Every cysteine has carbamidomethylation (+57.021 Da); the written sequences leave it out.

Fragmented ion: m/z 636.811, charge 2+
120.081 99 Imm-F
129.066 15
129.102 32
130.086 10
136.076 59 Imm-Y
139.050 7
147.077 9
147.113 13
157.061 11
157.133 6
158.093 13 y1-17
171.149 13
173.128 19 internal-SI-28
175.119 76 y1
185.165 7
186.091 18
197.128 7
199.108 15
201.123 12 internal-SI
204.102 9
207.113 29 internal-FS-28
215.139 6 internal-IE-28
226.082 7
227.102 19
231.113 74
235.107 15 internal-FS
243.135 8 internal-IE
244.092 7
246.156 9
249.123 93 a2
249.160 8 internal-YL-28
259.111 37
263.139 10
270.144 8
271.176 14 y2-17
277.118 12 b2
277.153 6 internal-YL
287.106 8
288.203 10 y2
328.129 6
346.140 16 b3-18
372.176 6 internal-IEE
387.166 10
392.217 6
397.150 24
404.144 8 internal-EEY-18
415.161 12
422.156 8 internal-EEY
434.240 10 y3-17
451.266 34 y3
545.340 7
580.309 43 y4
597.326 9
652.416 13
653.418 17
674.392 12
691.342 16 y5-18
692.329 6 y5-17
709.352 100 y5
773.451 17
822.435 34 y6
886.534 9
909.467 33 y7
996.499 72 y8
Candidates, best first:
* EFSSIEEYLR, firm
Modifications: none | Chemical formula: C57H85N13O20 | Explained intensity: 64% | Cleavages seen: 8 of 9 | Protein match: Protein PyrBI (pyrBI, Q04595) | Location: 232-241 | Order not shown by the fragments: E1-F2

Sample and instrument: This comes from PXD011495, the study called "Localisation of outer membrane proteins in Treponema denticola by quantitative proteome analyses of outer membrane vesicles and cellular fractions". Organism(s): Treponema denticola ATCC 35405. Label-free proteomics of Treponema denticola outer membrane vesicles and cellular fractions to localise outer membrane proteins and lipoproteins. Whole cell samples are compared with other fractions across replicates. Sample details: strain: ATCC 35405. Proteolysis: trypsin. Acquisition was done on Q Exactive.